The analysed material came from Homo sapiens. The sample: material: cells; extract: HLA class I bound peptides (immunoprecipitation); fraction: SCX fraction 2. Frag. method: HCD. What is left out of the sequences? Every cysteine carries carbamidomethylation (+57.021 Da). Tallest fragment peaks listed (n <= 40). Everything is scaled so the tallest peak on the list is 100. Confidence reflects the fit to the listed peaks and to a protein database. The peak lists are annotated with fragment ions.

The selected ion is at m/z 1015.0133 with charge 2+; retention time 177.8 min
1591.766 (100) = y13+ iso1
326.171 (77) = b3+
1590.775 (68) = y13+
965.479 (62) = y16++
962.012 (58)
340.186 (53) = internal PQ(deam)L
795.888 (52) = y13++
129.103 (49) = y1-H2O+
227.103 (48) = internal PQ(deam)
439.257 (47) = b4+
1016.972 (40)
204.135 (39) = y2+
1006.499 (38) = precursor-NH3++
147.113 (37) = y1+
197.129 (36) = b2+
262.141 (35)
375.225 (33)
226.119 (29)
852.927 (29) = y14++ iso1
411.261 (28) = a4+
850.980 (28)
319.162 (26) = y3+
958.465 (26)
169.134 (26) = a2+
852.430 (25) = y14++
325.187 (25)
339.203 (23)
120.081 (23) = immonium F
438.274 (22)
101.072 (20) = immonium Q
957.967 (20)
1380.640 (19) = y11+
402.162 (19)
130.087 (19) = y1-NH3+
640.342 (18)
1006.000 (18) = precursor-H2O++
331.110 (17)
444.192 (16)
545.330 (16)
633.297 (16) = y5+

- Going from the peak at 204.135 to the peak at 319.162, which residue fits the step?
  Delta = 115.027; match: aspartate (D) (residue mass 115.027).

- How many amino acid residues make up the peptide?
  A total of 17 residues.

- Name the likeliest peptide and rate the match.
  VPQ(deam)LPITNFNRDWQDGK (0.98)

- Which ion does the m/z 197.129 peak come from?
  Peak m/z 197.129 -> b2+: the first 2 residues (VP), charge 1+.

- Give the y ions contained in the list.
  y1, y2, y3, y5, y11, y13, y14 and y16.

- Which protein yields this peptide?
  Filamin-C (FLNC, Q14315), residues 173 to 189.